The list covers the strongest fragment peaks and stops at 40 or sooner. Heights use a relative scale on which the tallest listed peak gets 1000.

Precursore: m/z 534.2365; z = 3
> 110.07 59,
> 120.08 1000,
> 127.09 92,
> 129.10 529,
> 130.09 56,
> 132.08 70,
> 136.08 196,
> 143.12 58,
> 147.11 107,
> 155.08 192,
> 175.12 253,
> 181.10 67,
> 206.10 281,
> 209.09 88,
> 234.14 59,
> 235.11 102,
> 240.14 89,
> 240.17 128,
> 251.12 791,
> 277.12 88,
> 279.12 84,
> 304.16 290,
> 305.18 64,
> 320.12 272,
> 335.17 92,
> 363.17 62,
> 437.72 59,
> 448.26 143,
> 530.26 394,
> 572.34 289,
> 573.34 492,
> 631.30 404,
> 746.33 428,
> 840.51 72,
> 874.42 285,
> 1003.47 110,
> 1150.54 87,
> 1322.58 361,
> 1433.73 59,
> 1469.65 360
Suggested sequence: MFGDFQ(+0.98)KDTPEER
Posterior probability: 0.99
Other contenders: none close
Mods: deamidation on Q6; Calculated monoisotopic mass: 1599.6875 Da; Error: +0.1 ppm; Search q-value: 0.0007; Species: Brachypodium distachyon; Observed mass: 1599.688 Da
Labelled peaks: 120.08 = immonium F, 251.12 = a2, 746.33 = y6, 631.30 = y5, 530.26 = y4, 1322.58 = y11, 1469.65 = y12, 304.16 = y2, 874.42 = y7, 320.12 = internal FGD, 175.12 = y1, 1003.47 = y8, 277.12 = internal FQ(+0.98), 1150.54 = y9, 279.12 = b2, 437.72 = y7^2

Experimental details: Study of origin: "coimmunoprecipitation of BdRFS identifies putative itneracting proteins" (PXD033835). The sample analysed here came from Brachypodium distachyon. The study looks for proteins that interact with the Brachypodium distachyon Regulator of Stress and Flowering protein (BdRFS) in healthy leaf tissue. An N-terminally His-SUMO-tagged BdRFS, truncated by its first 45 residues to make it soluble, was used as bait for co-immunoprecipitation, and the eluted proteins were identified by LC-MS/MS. Sample details: material: leaf; health: healthy; extract: co-immunoprecipitation eluate, in-gel trypsin digest. Proteolysis: trypsin. MS/MS acquired on Q Exactive HF. These are deconvoluted peaks, so an ion of higher charge, the precursor included, can appear at its 1+ m/z.